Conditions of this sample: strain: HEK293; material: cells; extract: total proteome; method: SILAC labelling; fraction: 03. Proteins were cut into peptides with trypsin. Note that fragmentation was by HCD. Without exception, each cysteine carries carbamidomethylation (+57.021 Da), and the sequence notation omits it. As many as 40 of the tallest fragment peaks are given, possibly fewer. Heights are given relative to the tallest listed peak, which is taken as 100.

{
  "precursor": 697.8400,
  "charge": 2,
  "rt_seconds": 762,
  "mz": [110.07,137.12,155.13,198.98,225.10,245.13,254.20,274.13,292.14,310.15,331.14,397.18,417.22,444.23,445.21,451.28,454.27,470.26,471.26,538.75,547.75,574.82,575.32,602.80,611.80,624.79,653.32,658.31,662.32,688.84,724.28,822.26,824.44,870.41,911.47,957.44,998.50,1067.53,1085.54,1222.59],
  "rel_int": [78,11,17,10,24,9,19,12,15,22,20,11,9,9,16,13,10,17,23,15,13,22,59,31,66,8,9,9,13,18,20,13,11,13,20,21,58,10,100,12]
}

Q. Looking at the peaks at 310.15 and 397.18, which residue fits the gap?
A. Gap: 87.03 | Match: serine (S) | Residue mass: 87.03

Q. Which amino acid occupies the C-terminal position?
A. K = lysine.

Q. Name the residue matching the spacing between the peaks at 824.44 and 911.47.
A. Measured gap 87.03 versus residue mass 87.03: a match to serine (S).

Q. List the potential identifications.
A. ATHSSSTSWFRK [0.90]

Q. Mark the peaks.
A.
110.07 → immonium H
225.10 → internal HS
292.14 → b3-H2O
310.15 → b3
397.18 → b4
602.80 → y10-H2O²⁺
611.80 → y10²⁺
624.79 → b11²⁺
653.32 → y11-H2O²⁺
662.32 → y11²⁺
688.84 → precursor-H2O²⁺
824.44 → y6
911.47 → y7
998.50 → y8
1067.53 → y9-H2O
1085.54 → y9
1222.59 → y10

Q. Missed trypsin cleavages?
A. Count: 1. Location: after R11.

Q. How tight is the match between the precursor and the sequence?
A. Compared with the calculated m/z (697.8442), the error amounts to -6.0 ppm.

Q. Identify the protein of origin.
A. Microtubule-actin cross-linking factor 1, isoforms 1/2/3/4/5 (MACF1, Q9UPN3), residues 556 to 567.

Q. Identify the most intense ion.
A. Peak m/z 1085.54 -> y9: the last 9 residues (SSSTSWFRK), charge 1+.